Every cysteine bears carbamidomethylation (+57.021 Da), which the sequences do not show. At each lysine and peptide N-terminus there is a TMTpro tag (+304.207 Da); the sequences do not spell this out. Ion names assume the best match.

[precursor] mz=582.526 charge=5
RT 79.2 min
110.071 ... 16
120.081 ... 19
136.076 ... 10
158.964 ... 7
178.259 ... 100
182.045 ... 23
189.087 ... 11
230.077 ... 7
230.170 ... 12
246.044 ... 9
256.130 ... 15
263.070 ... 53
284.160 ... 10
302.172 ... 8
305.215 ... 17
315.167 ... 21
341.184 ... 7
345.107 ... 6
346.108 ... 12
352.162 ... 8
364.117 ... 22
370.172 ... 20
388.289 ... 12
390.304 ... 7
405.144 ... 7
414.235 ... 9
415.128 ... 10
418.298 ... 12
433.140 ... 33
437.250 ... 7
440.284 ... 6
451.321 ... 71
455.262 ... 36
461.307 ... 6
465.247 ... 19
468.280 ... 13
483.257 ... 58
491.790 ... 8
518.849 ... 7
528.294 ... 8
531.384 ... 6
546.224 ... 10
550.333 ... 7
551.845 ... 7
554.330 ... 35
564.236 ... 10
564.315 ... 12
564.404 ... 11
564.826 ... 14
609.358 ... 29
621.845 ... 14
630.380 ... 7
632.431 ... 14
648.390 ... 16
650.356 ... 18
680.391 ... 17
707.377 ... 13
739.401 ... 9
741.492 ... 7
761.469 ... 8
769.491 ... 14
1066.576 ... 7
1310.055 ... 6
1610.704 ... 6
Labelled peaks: 451.321 = y(1), 564.404 = y(2), 418.298 = b(1), 531.384 = b(2), 632.431 = b(3), 769.491 = b(4), 564.826 = b(7)(2+), 621.845 = b(8)(2+), 650.356 = b(9)(2+), 707.377 = b(10)(2+), 390.304 = a(1), 741.492 = a(4), 345.107 = internal DND, 110.071 = immonium H, 120.081 = immonium F, 305.215 = cleaved tag
Candidate sequences:
1. IITHPN[Deamidated]FNGNTLDNDIM[Oxidation]LIK (confidence 55%)
2. IITHPNFN[Deamidated]GNTLDNDIM[Oxidation]LIK (confidence 30%)
Positional isomers that this scan does not fully resolve.

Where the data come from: Sample: Mus musculus. Experimental condition: material: heart. Cleavage enzyme: trypsin. The instrument in this experiment was Orbitrap Fusion Lumos; ions were fragmented by HCD.